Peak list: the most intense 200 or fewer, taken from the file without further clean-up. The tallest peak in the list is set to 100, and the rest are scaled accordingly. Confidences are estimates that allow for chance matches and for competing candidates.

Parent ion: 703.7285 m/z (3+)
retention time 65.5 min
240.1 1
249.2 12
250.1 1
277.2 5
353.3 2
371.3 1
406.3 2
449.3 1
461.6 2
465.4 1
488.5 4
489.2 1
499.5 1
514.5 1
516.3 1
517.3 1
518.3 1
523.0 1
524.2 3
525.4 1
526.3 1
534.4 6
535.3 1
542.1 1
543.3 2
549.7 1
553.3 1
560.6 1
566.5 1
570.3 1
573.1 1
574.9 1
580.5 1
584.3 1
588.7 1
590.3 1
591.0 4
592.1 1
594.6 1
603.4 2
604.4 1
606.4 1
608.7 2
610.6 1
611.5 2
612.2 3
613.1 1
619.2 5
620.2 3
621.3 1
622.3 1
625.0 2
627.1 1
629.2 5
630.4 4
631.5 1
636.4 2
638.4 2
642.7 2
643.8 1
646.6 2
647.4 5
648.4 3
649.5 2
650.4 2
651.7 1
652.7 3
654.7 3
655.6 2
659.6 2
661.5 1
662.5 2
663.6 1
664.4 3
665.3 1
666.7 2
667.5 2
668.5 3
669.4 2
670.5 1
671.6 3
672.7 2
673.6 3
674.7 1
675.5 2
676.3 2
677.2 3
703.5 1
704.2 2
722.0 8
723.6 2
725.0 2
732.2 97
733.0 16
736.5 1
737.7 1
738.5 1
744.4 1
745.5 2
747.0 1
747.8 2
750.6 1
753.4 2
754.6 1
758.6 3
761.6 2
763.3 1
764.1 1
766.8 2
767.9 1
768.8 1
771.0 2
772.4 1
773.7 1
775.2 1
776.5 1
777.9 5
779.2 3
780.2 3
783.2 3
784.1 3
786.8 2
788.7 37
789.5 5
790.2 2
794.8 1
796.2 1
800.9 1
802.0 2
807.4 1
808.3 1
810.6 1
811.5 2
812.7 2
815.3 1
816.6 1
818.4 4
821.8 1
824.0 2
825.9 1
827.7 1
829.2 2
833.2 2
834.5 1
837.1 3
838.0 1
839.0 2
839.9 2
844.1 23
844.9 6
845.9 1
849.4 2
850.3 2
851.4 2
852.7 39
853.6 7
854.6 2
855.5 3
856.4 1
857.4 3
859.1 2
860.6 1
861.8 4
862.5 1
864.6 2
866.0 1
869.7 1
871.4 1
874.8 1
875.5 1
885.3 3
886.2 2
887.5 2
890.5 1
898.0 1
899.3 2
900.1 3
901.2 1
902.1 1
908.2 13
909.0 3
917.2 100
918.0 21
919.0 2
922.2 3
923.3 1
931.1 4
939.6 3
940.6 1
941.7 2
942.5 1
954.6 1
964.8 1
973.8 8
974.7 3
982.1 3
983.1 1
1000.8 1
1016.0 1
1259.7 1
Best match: YLEQLPGQLKQFSLFLGK
Confidence: firm, 99%
Mods: none
Error: -1.6 ppm
Explained intensity: 43%
Cleavages seen: 8 of 17
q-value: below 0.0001
Organism: Bos taurus
Neutral mass: 2108.164 Da
Order not shown by the fragments: Y1-L2, P6-Q8, L9-K10, Q11-F12, S13-G17
Marked peaks: 249.2 (a2+); 277.2 (b2+); 591.0 (y10++); 664.4 (y6+); 665.3 (y6+ 13C); 732.2 (y13++); 788.7 (y14++); 852.7 (y15++); 908.2 (y16-H2O++); 917.2 (y16++); 939.6 (y8+); 940.6 (y8+ 13C); 982.1 (b17++)

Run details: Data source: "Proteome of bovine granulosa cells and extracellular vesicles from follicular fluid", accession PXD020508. The sample derives from Bos taurus. Recorded for this sample: material: granulosa cells; setting: small antral follicles 3-6 mm; extract: SDS-PAGE 10 bands, in-gel trypsin digest. The peptides result from digestion with trypsin. The measurements were made on LTQ Orbitrap Velos. Fragment tolerance: 0.5 m/z.